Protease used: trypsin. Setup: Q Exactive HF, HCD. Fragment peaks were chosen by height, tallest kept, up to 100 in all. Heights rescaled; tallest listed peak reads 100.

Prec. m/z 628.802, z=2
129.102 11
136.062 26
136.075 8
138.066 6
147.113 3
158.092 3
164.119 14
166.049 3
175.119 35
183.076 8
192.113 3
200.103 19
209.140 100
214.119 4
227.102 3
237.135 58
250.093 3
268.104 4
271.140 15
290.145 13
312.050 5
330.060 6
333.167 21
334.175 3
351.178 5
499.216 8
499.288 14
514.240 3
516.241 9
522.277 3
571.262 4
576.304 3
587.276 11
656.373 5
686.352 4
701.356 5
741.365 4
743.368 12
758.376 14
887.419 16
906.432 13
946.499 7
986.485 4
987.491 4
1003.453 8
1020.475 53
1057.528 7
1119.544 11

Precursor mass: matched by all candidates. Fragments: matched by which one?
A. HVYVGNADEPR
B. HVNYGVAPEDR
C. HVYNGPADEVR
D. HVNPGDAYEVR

B

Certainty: 99%
Annotation: 136.08 -> Imm-Y; 158.09 -> y1-NH3+; 175.12 -> y1+; 209.14 -> a2+; 214.12 -> internal VN; 227.10 -> internal PE; 237.14 -> b2+; 290.15 -> y2+; 333.17 -> b3-H2O+; 351.18 -> b3+; 499.22 -> y4-NH3+; 514.24 -> b4+; 516.24 -> y4+; 571.26 -> b5+; 587.28 -> y5+; 686.35 -> y6+; 741.37 -> b7+; 743.37 -> y7+; 906.43 -> y8+; 1003.45 -> y9-NH3+; 1020.48 -> y9+; 1119.54 -> y10+